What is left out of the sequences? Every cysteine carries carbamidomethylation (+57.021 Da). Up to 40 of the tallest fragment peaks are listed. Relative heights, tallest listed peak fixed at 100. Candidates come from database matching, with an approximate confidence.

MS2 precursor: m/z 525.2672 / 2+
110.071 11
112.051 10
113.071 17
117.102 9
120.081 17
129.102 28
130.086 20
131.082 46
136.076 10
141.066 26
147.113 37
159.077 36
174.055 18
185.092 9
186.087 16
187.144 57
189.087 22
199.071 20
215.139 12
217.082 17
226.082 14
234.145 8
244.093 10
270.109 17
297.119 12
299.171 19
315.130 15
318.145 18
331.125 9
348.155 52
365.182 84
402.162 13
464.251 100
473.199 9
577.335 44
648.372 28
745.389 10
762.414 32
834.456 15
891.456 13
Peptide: ASENAIVW[Dioxidation]K [0.90]
Chemical formula: C46H72N12O16
Theoretical neutral mass: 1048.5189 Da
Precursor mass error: +0.9 ppm
Backbone bonds with an ion: 7 of 8
Precursor neutral mass: 1048.520 Da
Residues whose order the peaks leave open: A1-S2
Fragment annotation: [(129.102, "y1-H2O"), (130.086, "y1-NH3"), (131.082, "a2"), (141.066, "b2-H2O"), (147.113, "y1"), (159.077, "b2"), (186.087, "int(NA)"), (189.087, "int(SE-CO)"), (199.071, "int(SE-H2O)"), (217.082, "int(SE)"), (226.082, "int(EN-H2O)"), (244.093, "int(EN)"), (270.109, "b3-H2O"), (297.119, "int(ENA-H2O)"), (299.171, "int(NAI)"), (315.130, "int(ENA)"), (318.145, "int(VW[Dioxidation])"), (331.125, "int(SEN)"), (348.155, "y2-NH3"), (365.182, "y2"), (402.162, "b4"), (464.251, "y3"), (473.199, "b5"), (577.335, "y4"), (648.372, "y5"), (745.389, "y6-NH3"), (762.414, "y6"), (891.456, "y7")]

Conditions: The enzyme used for digestion was trypsin. Mass spectrometer: Orbitrap Exploris 480. Fragmentation method: HCD.